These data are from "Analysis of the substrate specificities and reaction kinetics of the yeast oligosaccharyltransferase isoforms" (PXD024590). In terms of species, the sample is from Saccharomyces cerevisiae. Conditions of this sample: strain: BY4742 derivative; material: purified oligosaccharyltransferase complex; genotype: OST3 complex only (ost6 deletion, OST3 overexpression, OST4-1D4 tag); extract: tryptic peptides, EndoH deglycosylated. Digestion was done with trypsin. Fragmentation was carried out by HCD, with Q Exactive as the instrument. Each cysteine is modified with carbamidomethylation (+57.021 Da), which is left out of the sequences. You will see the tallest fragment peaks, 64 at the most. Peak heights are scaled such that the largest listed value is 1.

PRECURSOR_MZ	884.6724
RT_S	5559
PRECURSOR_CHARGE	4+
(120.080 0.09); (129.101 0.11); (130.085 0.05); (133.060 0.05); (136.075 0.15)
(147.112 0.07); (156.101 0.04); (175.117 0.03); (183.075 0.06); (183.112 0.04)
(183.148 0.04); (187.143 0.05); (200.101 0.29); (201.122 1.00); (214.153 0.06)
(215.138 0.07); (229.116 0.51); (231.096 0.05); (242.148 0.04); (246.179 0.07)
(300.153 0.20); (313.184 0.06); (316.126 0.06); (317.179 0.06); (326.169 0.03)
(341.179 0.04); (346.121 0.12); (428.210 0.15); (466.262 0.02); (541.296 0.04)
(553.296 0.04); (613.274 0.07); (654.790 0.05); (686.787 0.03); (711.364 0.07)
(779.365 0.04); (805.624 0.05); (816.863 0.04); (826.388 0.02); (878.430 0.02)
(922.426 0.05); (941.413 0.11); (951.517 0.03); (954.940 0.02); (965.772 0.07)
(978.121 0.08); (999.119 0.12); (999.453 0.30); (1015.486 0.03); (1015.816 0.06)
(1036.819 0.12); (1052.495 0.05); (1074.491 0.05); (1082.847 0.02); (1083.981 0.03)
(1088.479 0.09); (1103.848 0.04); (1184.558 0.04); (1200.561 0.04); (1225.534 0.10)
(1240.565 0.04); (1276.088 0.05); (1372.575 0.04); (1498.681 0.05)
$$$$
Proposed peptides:
  DIAQITEDVANAKEEYLFLM[Oxidation]HFDDASSGYVK (99%)
Mods: oxidation on M20 | Elemental formula: C157H235N37O54S | Share of listed intensity explained: 80% | Cleavages seen: 20 of 30 | Stretches of unproven order: D1-I2, T6-E7, D8-V9, N11-K13, Y16-L17, F18-L19, A25-S26, G28-Y29
Fragment ions:
- F immonium, 120.080
- y1-H2O, 129.101
- y1-NH3, 130.085
- Y immonium, 136.075
- y1, 147.112
- internal-IT-CO, 187.143
- internal-AQ, 200.101
- a2, 201.122
- internal-QI-CO, 214.153
- internal-IT, 215.138
- b2, 229.116
- internal-TE, 231.096
- internal-QI, 242.148
- y2, 246.179
- b3, 300.153
- internal-IAQ, 313.184
- internal-TED, 346.121
- b4, 428.210
- y4, 466.262
- b5, 541.296
- y5, 553.296
- y11++, 613.274
- y12-CH4SO++, 654.790
- y12++, 686.787
- y7, 711.364
- y14++, 816.863
- y8, 826.388
- y24+++, 922.426
- y9, 941.413
- y16++, 954.940
- y26+++, 999.119
- y26+++ 13C, 999.453
- y27+++, 1036.819
- y18++, 1083.981
- y10, 1088.479
- y11, 1225.534
- y21++, 1240.565
- y22++, 1276.088
- y12, 1372.575